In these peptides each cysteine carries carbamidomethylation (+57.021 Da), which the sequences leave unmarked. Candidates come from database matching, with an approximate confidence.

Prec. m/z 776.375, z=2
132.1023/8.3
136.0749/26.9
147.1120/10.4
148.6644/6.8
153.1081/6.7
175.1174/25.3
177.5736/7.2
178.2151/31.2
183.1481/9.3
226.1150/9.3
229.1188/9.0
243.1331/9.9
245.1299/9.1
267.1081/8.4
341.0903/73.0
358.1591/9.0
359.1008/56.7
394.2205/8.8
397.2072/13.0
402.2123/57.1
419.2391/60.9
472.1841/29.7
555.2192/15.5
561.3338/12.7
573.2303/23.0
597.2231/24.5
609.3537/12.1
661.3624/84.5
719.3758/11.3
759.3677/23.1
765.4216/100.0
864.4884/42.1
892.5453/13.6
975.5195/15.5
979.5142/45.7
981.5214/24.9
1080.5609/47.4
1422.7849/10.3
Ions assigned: 175.1174 y1, 341.0903 b3-H2O, 359.1008 b3, 472.1841 b4, 555.2192 b5-H2O, 561.3338 y5, 573.2303 b5, 765.4216 y7, 864.4884 y8, 979.5142 y9, 1080.5609 y10
Rank 1: CSQ(-17.03)LTDVGFTTLAR
Conf.: leaning, 75%
Neutral mass: 1550.735 Da

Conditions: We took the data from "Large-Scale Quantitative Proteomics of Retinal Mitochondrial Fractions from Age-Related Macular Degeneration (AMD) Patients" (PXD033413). Species: Homo sapiens. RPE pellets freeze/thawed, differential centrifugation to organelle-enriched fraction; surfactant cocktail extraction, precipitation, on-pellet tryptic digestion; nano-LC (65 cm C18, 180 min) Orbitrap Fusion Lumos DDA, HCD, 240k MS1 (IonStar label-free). Sample details: material: retinal pigment epithelium, organelle-enriched fraction; clinical group: early AMD (Minnesota Grading System stage 2). Digest: trypsin. The experiment used Orbitrap Fusion Lumos as its mass spectrometer.